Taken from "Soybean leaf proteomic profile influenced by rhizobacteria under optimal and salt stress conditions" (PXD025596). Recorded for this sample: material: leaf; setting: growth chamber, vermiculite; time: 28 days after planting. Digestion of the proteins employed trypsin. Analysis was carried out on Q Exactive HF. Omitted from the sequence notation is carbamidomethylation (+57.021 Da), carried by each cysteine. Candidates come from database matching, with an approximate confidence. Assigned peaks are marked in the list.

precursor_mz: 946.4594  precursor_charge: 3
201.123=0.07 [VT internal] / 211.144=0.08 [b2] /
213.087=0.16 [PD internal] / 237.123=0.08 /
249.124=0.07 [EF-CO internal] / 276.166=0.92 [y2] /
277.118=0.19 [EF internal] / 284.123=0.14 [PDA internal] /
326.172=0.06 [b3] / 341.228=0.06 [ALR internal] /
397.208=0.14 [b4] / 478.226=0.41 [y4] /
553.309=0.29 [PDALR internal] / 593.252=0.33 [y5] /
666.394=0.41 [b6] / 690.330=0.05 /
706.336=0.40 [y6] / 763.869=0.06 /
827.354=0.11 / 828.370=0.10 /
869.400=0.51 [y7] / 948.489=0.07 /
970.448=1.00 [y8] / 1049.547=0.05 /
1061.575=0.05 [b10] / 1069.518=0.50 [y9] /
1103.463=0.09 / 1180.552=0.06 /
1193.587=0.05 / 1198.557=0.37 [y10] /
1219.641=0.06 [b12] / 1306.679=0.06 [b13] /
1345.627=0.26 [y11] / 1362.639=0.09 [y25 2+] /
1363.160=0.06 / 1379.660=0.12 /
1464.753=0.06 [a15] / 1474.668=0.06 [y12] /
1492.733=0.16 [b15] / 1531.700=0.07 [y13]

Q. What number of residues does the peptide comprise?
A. It contains 26 residues.

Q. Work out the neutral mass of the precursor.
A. 2836.356 Da [(m/z − 1.00728) × 3].

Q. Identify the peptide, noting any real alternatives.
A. IPDALRPPSNTGSGEFEVTYLDSDTR
ID confidence: confident
Other possibilities: none

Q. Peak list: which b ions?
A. b2, b3, b4, b6, b10, b12, b13 and b15.

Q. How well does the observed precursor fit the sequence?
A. The theoretical value, m/z 946.4578, yields a relative error of +1.7 ppm.